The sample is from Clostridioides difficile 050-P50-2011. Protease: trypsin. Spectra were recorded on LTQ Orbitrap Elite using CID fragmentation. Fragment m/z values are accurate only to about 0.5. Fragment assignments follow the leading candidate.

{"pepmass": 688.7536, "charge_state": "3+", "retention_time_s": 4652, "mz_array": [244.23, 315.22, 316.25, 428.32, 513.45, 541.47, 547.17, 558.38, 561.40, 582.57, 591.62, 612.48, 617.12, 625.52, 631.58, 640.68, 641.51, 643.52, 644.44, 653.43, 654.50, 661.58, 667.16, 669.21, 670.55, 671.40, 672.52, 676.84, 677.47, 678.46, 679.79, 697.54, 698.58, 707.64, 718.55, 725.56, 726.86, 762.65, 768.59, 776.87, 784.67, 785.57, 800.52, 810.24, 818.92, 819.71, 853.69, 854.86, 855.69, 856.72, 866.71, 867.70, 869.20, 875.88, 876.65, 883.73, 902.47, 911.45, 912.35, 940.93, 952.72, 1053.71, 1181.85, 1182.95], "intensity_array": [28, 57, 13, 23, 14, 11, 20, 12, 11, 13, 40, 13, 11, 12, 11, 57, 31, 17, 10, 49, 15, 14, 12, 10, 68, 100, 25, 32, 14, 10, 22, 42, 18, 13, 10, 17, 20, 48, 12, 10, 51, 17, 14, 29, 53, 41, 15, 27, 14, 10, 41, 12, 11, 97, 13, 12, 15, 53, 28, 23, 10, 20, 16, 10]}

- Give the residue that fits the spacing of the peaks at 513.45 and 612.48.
  The two peaks differ by 99.03; this matches valine (V), residue mass 99.07.

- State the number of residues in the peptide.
  Number of residues: 23.

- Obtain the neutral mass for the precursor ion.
  2063.239 Da, where the mass equals 3 times (m/z − 1.00728).

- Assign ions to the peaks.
  y2 at 244.23; y3 at 315.22; y4 at 428.32; b6 at 513.45; y5 at 541.47; b14-18(2+) at 582.57; b14(2+) at 591.62; b7 at 612.48; y6 or b15(2+) at 640.68; y15-18(2+) at 661.58; y15(2+) at 670.55; y7 at 697.54; y7 iso1 at 698.58; b8 at 725.56; y16(2+) at 726.86; b18(2+) at 762.65; y17(2+) at 776.87; y8 at 784.67; y8 iso1 at 785.57; b19-18(2+) at 810.24; b19(2+) at 818.92; b10 at 853.69; y19(2+) at 854.86; b20-18(2+) at 866.71; b20(2+) at 875.88; y9 at 883.73; b21(2+) at 911.45; y21(2+) at 940.93; b11 at 952.72; b12 at 1053.71; b14 at 1181.85; b14 iso1 at 1182.95

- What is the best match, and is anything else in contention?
  #1 IATAGVVLGAVTGAVSGVLLAPK (99%)